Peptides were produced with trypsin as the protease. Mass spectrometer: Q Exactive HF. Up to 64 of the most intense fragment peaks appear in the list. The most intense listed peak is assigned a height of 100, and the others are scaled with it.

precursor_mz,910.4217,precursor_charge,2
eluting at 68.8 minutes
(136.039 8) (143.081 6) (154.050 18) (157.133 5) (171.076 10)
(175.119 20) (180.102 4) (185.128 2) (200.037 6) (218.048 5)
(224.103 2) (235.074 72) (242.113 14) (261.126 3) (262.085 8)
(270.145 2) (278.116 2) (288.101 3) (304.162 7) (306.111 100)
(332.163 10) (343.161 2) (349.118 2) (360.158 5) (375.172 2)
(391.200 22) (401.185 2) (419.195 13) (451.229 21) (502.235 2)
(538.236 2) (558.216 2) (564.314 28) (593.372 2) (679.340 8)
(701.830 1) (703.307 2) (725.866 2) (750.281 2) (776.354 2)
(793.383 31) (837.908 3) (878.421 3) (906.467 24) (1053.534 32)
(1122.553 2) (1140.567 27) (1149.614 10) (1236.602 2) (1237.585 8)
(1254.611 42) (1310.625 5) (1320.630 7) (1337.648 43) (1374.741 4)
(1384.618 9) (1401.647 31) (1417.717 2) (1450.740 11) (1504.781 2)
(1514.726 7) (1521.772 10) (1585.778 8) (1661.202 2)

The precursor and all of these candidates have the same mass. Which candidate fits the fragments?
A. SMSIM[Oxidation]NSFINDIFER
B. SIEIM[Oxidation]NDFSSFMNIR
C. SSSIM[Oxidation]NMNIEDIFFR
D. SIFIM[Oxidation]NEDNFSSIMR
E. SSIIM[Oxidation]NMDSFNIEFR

It's A: SMSIM[Oxidation]NSFINDIFER.

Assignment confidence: 99%
Matched peaks: 175.119: y(1); 261.126: int(IM[Oxidation]); 262.085: int(M[Oxidation]N); 278.116: a(3); 288.101: b(3)-18; 304.162: y(2); 306.111: b(3); 332.163: int(MSI); 343.161: int(IND); 349.118: int(M[Oxidation]NS); 375.172: int(IM[Oxidation]N); 391.200: a(4); 401.185: b(4)-18; 419.195: b(4); 451.229: y(3); 502.235: b(5)-64; 564.314: y(4); 679.340: y(5); 703.307: b(7)-64; 750.281: b(7)-17; 776.354: y(6)-17; 793.383: y(6); 878.421: precursor-64^2+; 906.467: y(7); 1053.534: y(8); 1122.553: y(9)-18; 1140.567: y(9); 1236.602: y(10)-18; 1237.585: y(10)-17; 1254.611: y(10); 1337.648: y(11)-64; 1384.618: y(11)-17; 1401.647: y(11); 1450.740: y(12)-64; 1514.726: y(12)